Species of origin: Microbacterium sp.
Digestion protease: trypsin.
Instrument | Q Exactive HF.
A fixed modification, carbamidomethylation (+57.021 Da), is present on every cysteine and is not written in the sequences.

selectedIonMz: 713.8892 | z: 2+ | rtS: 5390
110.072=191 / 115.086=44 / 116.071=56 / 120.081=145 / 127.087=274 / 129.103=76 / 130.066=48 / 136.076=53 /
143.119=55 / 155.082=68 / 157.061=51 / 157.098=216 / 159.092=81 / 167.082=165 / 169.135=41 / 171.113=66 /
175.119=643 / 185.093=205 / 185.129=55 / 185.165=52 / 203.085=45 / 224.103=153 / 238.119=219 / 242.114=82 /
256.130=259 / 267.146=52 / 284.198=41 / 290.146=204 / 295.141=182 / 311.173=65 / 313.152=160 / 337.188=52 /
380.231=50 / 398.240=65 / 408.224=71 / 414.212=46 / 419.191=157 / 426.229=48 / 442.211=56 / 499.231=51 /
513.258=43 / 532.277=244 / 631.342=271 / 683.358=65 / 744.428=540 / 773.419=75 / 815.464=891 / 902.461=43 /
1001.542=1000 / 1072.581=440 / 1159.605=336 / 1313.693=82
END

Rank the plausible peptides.
IGPSAWALVIEDR (firm)

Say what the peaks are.
- internal-GP-CO, 127.087
- a2, 143.119
- internal-GP, 155.082
- internal-PS-CO, 157.098
- immonium W, 159.092
- internal-PS-H2O, 167.082
- b2, 171.113
- y1, 175.119
- internal-PS, 185.093
- internal-AL, 185.129
- internal-GPS-H2O, 224.103
- internal-PSA-H2O, 238.119
- internal-GPS, 242.114
- internal-PSA, 256.130
- internal-ALV, 284.198
- y2, 290.146
- internal-GPSA, 313.152
- b4-H2O, 337.188
- b5-H2O, 408.224
- y3, 419.191
- internal-PSAW, 442.211
- y4, 532.277
- y5, 631.342
- b7, 683.358
- y6, 744.428
- y7, 815.464
- y8, 1001.542
- y9, 1072.581
- y10, 1159.605
- y12, 1313.693

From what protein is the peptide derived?
Uncharacterized protein (RSA3_08825, A0A147F7V1, Microbacterium testaceum), residues 405 to 417; it is shared, with other genes numbering 1.

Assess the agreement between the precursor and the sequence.
m/z (calc) = 713.8881; error = +1.6 ppm.

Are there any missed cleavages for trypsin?
There are none.